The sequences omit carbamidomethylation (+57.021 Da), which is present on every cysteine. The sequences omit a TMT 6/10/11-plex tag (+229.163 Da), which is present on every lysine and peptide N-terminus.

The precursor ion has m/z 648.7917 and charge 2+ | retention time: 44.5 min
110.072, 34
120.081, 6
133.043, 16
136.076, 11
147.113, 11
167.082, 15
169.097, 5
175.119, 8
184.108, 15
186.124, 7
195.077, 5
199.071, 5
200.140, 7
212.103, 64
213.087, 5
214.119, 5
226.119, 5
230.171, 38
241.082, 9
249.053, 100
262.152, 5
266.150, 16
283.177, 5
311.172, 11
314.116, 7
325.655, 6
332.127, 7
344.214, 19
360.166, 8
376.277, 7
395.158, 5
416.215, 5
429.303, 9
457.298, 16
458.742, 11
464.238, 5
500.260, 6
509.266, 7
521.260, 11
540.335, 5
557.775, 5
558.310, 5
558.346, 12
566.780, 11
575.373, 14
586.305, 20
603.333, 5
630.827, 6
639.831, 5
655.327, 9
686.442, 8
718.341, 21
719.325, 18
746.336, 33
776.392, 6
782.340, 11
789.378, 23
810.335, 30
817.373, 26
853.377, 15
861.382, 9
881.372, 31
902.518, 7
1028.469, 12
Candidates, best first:
1. M(ox)SGECAPNVS [uncertain]
Neutral mass: 1295.569 Da
Annotation: 416.215 y4, 464.238 b2, 521.260 b3, 810.335 b5, 881.372 b6, 586.305 b4-CH4SO, 746.336 b5-CH4SO, 817.373 b6-CH4SO, 1028.469 b8-CH4SO, 782.340 a5, 853.377 a6, 133.043 imm(C(cam)), 230.171 cleaved tag

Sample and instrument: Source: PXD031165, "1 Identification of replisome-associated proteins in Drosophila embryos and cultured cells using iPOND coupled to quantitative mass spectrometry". Source organism: Drosophila melanogaster. iPOND (isolation of proteins on nascent DNA) coupled to TMT quantitative proteomics was used to identify replication fork-associated proteins in post-MZT Drosophila embryos and cultured S2 cells. EdU pulse-labelled samples were compared with thymidine chase controls across biological replicates multiplexed in one TMT experiment per system. The protein sample was treated with trypsin for digestion. Which fragmentation method? HCD.